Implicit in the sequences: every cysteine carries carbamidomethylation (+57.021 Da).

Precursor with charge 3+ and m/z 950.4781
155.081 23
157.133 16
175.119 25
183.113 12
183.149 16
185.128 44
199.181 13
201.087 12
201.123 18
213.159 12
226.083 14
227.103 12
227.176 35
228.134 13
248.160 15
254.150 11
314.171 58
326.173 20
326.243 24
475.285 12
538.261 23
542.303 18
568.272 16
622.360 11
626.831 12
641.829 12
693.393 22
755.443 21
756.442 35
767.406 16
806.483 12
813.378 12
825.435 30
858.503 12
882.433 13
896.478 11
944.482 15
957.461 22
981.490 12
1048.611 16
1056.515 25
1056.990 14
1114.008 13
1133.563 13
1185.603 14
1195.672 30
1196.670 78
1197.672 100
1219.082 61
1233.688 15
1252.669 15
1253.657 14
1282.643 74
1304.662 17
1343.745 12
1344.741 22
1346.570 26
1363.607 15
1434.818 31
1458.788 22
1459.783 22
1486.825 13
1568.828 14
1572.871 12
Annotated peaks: 248.160 -> y2 +TK, 475.285 -> y4 +NI, 622.360 -> y5 +F, 693.393 -> y6 +A, 806.483 -> y7 +L, 1233.688 -> y11, 1486.825 -> y14 +PGV, 1253.657 -> y22^2, 1363.607 -> b11, 226.083 -> b2-NH3, 1346.570 -> b11-NH3, 944.482 -> p-H2O^3
Candidate peptides: {"QNTTDEFERLEPGVAQDLLAFNITK": 0.90}
Monoisotopic mass: 2848.4243 Da
Bond coverage: 8 of 24
Precursor neutral mass: 2848.412 Da

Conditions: Species in the dataset: Alteromonas macleodii and Ruegeria pomeroyi DSS-3. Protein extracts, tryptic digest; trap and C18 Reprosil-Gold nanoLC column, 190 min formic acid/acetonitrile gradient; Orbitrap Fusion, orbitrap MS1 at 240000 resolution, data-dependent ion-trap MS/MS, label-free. Experimental condition: strain: DSS-3; material: cells; medium: glucose + acetate. Protease for the digest: trypsin. Tandem mass spectra were obtained on Orbitrap Fusion.